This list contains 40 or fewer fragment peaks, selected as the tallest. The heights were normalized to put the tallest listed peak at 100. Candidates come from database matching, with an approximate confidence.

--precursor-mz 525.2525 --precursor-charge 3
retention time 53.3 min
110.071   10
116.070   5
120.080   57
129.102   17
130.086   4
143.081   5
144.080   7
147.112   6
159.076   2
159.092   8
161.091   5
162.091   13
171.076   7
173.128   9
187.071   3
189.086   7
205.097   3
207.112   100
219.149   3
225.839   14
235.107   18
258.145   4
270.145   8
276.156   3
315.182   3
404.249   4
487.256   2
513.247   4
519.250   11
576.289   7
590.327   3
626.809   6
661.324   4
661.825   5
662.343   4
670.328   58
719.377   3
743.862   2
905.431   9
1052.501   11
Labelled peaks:
* 147.11 = y1 +K
* 276.16 = y2 +E
* 404.25 = y3 +K
* 590.33 = y4 +W
* 719.38 = y5 +E
* 905.43 = y7 +GE
* 1052.50 = y8 +F
* 576.29 = y9(2+) +V
* 626.81 = y10(2+) +T
* 670.33 = y11(2+) +S
* 743.86 = y12(2+) +F
* 235.11 = b2 +SF
* 129.10 = y1-H2O
* 130.09 = y1-NH3
* 258.15 = y2-H2O
* 661.32 = y11-H2O(2+)
* 207.11 = a2
* 519.25 = parent-H2O(3+)
* 159.08 = internal-GE-CO
* 161.09 = internal-ST-CO
* 171.08 = internal-ST-H2O
* 187.07 = internal-GE
* 189.09 = internal-ST
* 205.10 = internal-FG
* 315.18 = internal-WK
* 120.08 = imm F
* 159.09 = imm W
* 661.83 = y11-H2O(2+) iso1
Interpretation: SFSTVFGEEWKEK
Assignment confidence: very strong
PTMs: none
Chemical formula: C73H104N16O23
Calculated mass: 1572.7460 Da
Precursor mass error: -6.6 ppm
Measured neutral mass: 1572.736 Da

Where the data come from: Sampled organism(s): Homo sapiens. Peptides were produced with trypsin as the protease. Fragmentation was carried out by HCD, with Q Exactive as the instrument.